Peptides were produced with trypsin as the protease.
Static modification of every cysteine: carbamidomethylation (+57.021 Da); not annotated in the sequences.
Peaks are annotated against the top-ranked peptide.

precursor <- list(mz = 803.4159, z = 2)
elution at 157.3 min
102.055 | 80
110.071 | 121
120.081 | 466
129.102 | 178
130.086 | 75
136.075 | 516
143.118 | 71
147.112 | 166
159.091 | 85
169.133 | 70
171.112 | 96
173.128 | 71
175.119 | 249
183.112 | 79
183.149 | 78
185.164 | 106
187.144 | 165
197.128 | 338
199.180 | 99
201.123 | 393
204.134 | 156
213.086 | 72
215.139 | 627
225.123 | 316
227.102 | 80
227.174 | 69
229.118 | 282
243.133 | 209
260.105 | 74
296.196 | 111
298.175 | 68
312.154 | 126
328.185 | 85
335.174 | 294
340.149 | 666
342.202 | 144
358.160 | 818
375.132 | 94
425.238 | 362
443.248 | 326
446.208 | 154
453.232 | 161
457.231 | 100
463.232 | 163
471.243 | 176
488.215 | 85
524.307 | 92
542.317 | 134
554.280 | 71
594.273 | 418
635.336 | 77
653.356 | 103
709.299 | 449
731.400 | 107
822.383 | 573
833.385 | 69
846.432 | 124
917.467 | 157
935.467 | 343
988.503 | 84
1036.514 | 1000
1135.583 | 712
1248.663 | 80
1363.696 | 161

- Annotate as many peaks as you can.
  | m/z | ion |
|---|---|
| 147.11 | y(1) +K |
| 204.13 | y(2) +G |
| 335.17 | y(3) +M |
| 463.23 | y(4) +Q |
| 594.27 | y(5) +M |
| 709.30 | y(6) +D |
| 822.38 | y(7) +L |
| 935.47 | y(8) +L |
| 1036.51 | y(9) +T |
| 1135.58 | y(10) +V |
| 1248.66 | y(11) +I |
| 1363.70 | y(12) +D |
| 243.13 | b(2) +EL |
| 358.16 | b(3) +D |
| 471.24 | b(4) +I |
| 129.10 | y(1)-H2O |
| 130.09 | y(1)-NH3 |
| 446.21 | y(4)-NH3 |
| 225.12 | b(2)-H2O |
| 340.15 | b(3)-H2O |
| 453.23 | b(4)-H2O |
| 653.36 | b(6)-H2O |
| 102.06 | a(1) |
| 215.14 | a(2) |
| 443.25 | a(4) |
| 173.13 | internal VT-CO |
| 183.11 | internal VT-H2O |
| 199.18 | internal LL-CO |
| 201.12 | internal VT |
| 227.17 | internal LL |
| 229.12 | internal LD |
| 260.11 | internal MQ |
| 328.19 | internal DIV |
| 342.20 | internal LDI |
| 375.13 | internal DMQ |
| 488.22 | internal LDMQ |

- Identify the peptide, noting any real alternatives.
  1) ELDIVTLLDMQMGK, firm, 99%

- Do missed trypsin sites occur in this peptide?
  None present.

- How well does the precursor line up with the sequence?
  theoretical_mz=803.4150; error=+1.2 ppm.

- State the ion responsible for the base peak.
  Assignment for m/z 1036.514: y(9), i.e. the last 9 residues (TLLDMQMGK), charge 1+.

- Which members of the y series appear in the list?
  y1, y2, y3, y4, y5, y6, y7, y8, y9, y10, y11 and y12.